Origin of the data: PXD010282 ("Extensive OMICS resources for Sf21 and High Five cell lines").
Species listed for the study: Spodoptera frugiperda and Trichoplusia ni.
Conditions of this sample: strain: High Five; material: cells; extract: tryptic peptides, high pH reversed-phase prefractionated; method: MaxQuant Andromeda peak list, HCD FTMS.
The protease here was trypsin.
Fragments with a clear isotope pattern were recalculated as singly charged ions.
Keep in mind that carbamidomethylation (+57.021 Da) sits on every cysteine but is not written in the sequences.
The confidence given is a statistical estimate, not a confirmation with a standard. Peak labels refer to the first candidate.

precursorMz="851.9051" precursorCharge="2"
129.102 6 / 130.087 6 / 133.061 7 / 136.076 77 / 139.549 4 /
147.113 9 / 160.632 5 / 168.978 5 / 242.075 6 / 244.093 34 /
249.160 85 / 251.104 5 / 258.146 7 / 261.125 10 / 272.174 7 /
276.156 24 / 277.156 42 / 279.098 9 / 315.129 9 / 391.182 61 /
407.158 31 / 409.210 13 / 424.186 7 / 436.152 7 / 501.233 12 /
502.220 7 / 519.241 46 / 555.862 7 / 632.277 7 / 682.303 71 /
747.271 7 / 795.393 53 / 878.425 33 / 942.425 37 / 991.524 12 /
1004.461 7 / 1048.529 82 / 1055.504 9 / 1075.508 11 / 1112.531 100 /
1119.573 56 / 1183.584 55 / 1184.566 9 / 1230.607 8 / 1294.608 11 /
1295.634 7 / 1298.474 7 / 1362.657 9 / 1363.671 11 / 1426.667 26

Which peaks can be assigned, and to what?
y(1)-H2O	129.102
y(1)-NH3	130.087
imm Y	136.076
y(1)	147.113
int. DQ	244.093
a(2)	249.160
int. YD-CO	251.104
y(2)-H2O	258.146
int. LM[Oxidation]	261.125
y(2)	276.156
b(2)	277.156
int. YD	279.098
int. DQA	315.129
y(3)	391.182
int. YDQ	407.158
y(4)-H2O	501.233
y(4)-NH3	502.220
y(4)	519.241
y(5)	682.303
y(6)	795.393
y(7)-CH4SO	878.425
y(7)	942.425
y(9)-CH4SO	1048.529
y(8)	1055.504
y(9)	1112.531
y(10)-CH4SO	1119.573
y(10)	1183.584
b(10)	1184.566
b(11)-H2O	1294.608
y(12)-CH4SO	1362.657
y(12)-CH4SO isotope	1363.671
y(12)	1426.667

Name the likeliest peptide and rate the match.
LYDQAGLM[Oxidation]IYQDEK, secure

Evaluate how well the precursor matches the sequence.
The m/z should be 851.9033 in theory, so the error is +2.1 ppm.

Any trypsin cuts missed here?
It has none.

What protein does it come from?
Regulation of enolase protein 1-like (LOC113505120, A0A7E5WRP3, Trichoplusia ni), residues 77 to 90.